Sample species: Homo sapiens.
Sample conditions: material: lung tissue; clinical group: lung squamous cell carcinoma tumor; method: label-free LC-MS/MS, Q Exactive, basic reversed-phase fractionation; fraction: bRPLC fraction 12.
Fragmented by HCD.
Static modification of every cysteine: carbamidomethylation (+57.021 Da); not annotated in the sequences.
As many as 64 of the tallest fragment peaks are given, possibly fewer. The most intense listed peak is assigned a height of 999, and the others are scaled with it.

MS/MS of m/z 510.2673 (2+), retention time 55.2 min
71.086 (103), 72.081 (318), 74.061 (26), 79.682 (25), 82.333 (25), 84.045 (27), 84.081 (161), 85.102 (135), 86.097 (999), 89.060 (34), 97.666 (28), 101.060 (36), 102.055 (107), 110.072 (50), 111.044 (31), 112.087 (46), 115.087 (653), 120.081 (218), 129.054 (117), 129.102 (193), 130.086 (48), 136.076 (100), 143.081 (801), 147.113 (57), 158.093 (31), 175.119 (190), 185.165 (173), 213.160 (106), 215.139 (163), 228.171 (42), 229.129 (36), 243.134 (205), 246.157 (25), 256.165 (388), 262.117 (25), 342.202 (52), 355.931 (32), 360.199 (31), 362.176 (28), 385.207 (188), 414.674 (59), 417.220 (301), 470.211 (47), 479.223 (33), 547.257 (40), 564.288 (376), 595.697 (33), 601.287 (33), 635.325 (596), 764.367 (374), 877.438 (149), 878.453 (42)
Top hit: (+43.01)-VLEAFGNAR
Assignment confidence: near certain
Modifications: carbamylation on the N-terminus; Formula: C44H70N14O14; Monoisotopic mass: 1018.5196 Da; Mass error: +0.4 ppm; Precursor neutral mass: 1018.520 Da; Order not shown by the fragments: none
Marked peaks:
immonium V 72.081
immonium E-H2O 84.045
immonium L/I 86.097
immonium E 102.055
immonium R-NH3 112.087
a1 115.087
immonium F 120.081
b1 143.081
y1-NH3 158.093
y1 175.119
int. LE-CO 215.139
a2 228.171
y2-NH3 229.129
int. LE 243.134
y2 246.157
b2 256.165
y3 360.199
b3 385.207
y4 417.220
y5-NH3 547.257
y5 564.288
y6 635.325
y7 764.367